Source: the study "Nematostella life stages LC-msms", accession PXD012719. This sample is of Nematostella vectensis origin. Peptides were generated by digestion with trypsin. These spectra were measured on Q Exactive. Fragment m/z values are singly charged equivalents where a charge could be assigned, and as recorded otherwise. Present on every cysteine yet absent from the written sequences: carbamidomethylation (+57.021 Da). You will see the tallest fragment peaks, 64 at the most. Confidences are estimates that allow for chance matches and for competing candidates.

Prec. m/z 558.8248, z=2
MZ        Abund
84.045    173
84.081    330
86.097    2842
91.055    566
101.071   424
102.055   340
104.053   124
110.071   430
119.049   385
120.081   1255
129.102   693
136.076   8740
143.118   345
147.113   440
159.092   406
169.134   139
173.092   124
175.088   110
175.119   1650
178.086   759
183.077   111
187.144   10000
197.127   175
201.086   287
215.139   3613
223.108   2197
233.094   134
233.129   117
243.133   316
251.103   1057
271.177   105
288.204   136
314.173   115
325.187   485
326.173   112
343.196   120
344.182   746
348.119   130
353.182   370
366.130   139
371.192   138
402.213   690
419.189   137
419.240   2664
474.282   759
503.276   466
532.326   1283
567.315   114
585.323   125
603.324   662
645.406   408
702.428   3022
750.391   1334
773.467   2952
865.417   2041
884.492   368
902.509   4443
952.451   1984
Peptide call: TLEAGLIPFR - secure, 99%
Modified residues: none
Monoisotopic mass: 1115.6339 Da
Cleavages seen: 7 of 9
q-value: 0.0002
Taxon: Nematostella vectensis
Measured neutral mass: 1115.635 Da
Order not fixed by the main ion series: T1-L2, P8-F9
Identified fragments: 84.045 = imm(E-H2O) | 86.097 = imm(L/I) | 102.055 = imm(E) | 120.081 = imm(F) | 173.092 = internal EA-CO | 175.119 = y1 | 183.077 = internal EA-H2O | 187.144 = a2 | 197.127 = b2-H2O | 201.086 = internal EA | 215.139 = b2 | 243.133 = internal LE | 314.173 = internal LEA | 326.173 = b3-H2O | 344.182 = b3 | 371.192 = internal LEAG | 402.213 = y3-NH3 | 419.240 = y3 | 532.326 = y4 | 567.315 = b6-H2O | 585.323 = b6 | 645.406 = y5 | 702.428 = y6 | 773.467 = y7 | 884.492 = y8-H2O | 902.509 = y8